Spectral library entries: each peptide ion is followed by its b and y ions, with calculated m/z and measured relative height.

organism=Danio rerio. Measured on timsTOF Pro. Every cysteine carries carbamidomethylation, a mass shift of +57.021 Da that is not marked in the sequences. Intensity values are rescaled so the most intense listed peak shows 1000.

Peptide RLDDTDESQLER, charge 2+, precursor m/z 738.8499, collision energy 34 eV
304.162 | 440 "y2"
385.219 | 362 "b3"
417.246 | 78 "y3"
500.246 | 707 "b4"
545.304 | 1000 "y4"
632.336 | 414 "y5"
716.321 | 535 "b6"
761.379 | 86 "y6"
845.364 | 216 "b7"
876.406 | 155 "y7"
932.396 | 172 "b8"
977.453 | 405 "y8"
1060.454 | 362 "b9"
1092.480 | 689 "y9"
1302.581 | 78 "b11"
1320.591 | 629 "y11"

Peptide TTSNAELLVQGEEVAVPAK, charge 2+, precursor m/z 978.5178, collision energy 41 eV
218.150 | 841 "y2"
315.203 | 1000 "y3"
414.271 | 134 "y4"
475.215 | 305 "b5"
485.308 | 390 "y5"
604.257 | 817 "b6"
713.419 | 110 "y7"
717.341 | 281 "b7"
830.425 | 634 "b8"
899.483 | 415 "y9"
929.494 | 622 "b9"
1027.542 | 427 "y10"
1057.552 | 659 "b10"
1114.574 | 854 "b11"
1126.610 | 305 "y11"
1239.694 | 732 "y12"
1243.616 | 122 "b12"

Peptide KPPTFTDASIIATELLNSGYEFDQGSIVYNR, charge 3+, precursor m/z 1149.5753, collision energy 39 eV
226.155 | 69 "b2"
289.162 | 269 "y2"
452.225 | 1000 "y3"
468.749 | 315 "y8^2+"
526.262 | 192 "y9^2+"
551.294 | 785 "y4"
571.324 | 200 "b5"
586.322 | 292 "b11^2+"
621.840 | 308 "b12^2+"
664.318 | 269 "y11^2+"
664.378 | 346 "y5"
672.372 | 485 "b6"
736.885 | 385 "b14^2+"
745.849 | 269 "y12^2+"
751.410 | 315 "y6"
774.360 | 438 "y13^2+"
787.398 | 300 "b7"
793.427 | 261 "b15^2+"
808.431 | 285 "y7"
817.876 | 338 "y14^2+"
849.969 | 123 "b16^2+"
858.436 | 69 "b8"
874.897 | 192 "y15^2+"
906.991 | 215 "b17^2+"
931.439 | 492 "y16^2+"
936.490 | 385 "y8"
950.507 | 200 "b18^2+"
979.017 | 446 "b19^2+"
1051.517 | 277 "y9"
1052.503 | 208 "y18^2+"
1058.552 | 69 "b10"
1060.549 | 323 "b20^2+"
1103.027 | 269 "y19^2+"
1125.070 | 185 "b21^2+"
1138.545 | 238 "y20^2+"
1171.636 | 231 "b11"
1198.585 | 323 "y10"
1198.605 | 254 "b22^2+"
1256.118 | 523 "b23^2+"
1320.147 | 169 "b24^2+"
1327.628 | 346 "y11"
1348.658 | 254 "b25^2+"
1448.716 | 385 "b27^2+"
1498.250 | 77 "b28^2+"
1547.713 | 92 "y13"

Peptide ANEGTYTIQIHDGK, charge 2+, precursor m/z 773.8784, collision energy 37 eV
186.087 | 203 "b2"
315.130 | 534 "b3"
319.161 | 297 "y3"
372.151 | 480 "b4"
456.220 | 1000 "y4"
473.199 | 338 "b5"
569.304 | 487 "y5"
636.262 | 263 "b6"
697.363 | 365 "y6"
737.310 | 344 "b7"
810.447 | 61 "y7"
850.394 | 61 "b8"
911.495 | 230 "y8"
978.453 | 209 "b9"
1074.558 | 318 "y9"
1091.537 | 176 "b10"
1175.605 | 270 "y10"
1228.596 | 74 "b11"
1232.627 | 61 "y11"

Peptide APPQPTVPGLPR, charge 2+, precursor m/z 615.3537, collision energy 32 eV
272.172 | 260 "y2"
394.208 | 260 "b4"
539.330 | 835 "y5"
638.398 | 151 "y6"
739.446 | 397 "y7"
836.499 | 712 "y8"
964.557 | 274 "y9"
1061.610 | 1000 "y10"

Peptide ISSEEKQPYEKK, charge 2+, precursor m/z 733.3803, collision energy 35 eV
275.208 | 702 "y2"
404.250 | 846 "y3"
417.198 | 221 "b4"
546.241 | 279 "b5"
567.314 | 394 "y4"
664.366 | 1000 "y5"
674.336 | 231 "b6"
792.425 | 202 "y6"
802.394 | 365 "b7"
899.447 | 346 "b8"
920.520 | 221 "y7"
1049.563 | 192 "y8"
1062.510 | 192 "b9"
1178.605 | 471 "y9"
1191.553 | 365 "b10"
1265.637 | 87 "y10"
1319.648 | 385 "b11"
1352.669 | 212 "y11"

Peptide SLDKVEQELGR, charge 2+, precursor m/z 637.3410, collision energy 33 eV
232.140 | 71 "y2"
316.150 | 251 "b3"
345.224 | 34 "y3"
444.245 | 339 "b4"
474.267 | 34 "y4"
543.314 | 95 "b5"
602.326 | 417 "y5"
672.356 | 244 "b6"
731.368 | 624 "y6"
800.415 | 112 "b7"
830.437 | 1000 "y7"
929.457 | 31 "b8"
958.532 | 227 "y8"
1042.542 | 71 "b9"
1073.559 | 309 "y9"